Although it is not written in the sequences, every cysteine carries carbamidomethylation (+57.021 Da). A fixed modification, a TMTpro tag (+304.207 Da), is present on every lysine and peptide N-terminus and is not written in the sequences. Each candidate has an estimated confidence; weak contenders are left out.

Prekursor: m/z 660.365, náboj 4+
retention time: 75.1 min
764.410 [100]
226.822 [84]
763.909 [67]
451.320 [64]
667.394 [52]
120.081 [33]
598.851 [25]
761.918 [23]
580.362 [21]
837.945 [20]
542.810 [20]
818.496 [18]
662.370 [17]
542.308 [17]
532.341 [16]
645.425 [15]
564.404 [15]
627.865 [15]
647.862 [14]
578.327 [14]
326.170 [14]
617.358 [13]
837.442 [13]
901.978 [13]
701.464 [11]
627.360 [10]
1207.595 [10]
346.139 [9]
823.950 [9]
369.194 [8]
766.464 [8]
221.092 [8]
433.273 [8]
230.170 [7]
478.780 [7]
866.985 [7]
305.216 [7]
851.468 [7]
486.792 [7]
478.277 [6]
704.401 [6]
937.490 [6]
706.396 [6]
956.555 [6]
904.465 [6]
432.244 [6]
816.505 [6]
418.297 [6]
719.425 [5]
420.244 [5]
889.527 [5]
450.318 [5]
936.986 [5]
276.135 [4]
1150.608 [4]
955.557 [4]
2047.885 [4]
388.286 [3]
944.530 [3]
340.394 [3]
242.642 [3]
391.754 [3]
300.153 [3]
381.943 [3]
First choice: DLSVVHQLGSADFQAVSEK - 99%
Modified residues: only the fixed ones | Calculated mass: 2637.4259 Da | Share of listed intensity explained: 60% | Backbone bonds with an ion: 14 of 18 | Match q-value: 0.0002 | Source protein: UDP-N-acetylglucosamine--N-acetylmuramyl-(pentapeptide) pyrophosphoryl-undecaprenol N-acetylglucosamine transferase (murG, Q6MIG1) | Position in protein: 216-234 | Taxon: Bdellovibrio bacteriovorus | Observed mass: 2637.431 Da
Labelled peaks: y1 (451.320), y2 (580.362), y3 (667.394), y4 (766.464), b1 (420.244), b4 (719.425), b5 (818.496), b6 (955.557), b6(2+) (478.277), b7(2+) (542.308), b8(2+) (598.851), b9(2+) (627.360), b11(2+) (706.396), b12(2+) (763.909), b13(2+) (837.442), b15(2+) (936.986), y14-H2O(2+) (901.978), b10-NH3(2+) (662.370), internal-FQ (276.135), F immonium (120.081), cleaved tag (305.216), b6(2+) 13C (478.780), b7(2+) 13C (542.810), b9(2+) 13C (627.865), b12(2+) 13C (764.410), b13(2+) 13C (837.945), b15(2+) 13C (937.490)

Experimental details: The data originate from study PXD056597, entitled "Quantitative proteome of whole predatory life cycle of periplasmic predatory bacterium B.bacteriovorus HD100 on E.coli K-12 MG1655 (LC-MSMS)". Derived from Bdellovibrio bacteriovorus HD100. The sample: strain: HD100 and K-12 MG1655; material: cell pellet; genotype: wild type; medium: Ca/HEPES buffer. The proteins underwent trypsin digestion. Measured on Orbitrap Fusion Lumos.